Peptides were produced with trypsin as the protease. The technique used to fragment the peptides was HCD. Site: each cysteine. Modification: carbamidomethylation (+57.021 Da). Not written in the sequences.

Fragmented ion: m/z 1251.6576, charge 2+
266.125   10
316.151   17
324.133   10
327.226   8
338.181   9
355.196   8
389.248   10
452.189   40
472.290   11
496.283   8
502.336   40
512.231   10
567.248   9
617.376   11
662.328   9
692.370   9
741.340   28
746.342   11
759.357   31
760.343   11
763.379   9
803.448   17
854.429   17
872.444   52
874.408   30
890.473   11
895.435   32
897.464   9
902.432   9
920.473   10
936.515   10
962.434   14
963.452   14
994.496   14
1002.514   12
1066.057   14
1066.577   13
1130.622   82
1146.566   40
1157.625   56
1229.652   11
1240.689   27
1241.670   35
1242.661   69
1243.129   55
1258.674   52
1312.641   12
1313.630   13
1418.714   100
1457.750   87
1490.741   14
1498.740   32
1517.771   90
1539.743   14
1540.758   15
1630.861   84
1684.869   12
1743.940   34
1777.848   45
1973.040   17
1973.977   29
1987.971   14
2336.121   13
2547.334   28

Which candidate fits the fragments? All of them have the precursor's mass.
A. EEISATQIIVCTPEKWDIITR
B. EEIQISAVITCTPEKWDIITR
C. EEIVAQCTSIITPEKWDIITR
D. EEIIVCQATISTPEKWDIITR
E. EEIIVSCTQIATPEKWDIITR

The answer is A. b and y ions that find a matching peak: 14 for A, 7 for B, 6 for C, 7 for D and 6 for E.

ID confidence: 0.99
Interpreted peaks:
355.196: int PEK
389.248: y3
502.336: y4
512.231: b5-H2O
741.340: b7-H2O
759.357: b7
803.448: y6
854.429: b8-H2O
872.444: b8
936.515: y15++
1066.057: y18++
1066.577: b10-H2O
1157.625: y9
1240.689: y10-H2O
1241.670: y10-NH3
1242.661: parent-H2O++
1243.129: parent-NH3++
1258.674: y10
1418.714: y11
1517.771: y12
1630.861: y13
1743.940: y14
1973.040: y16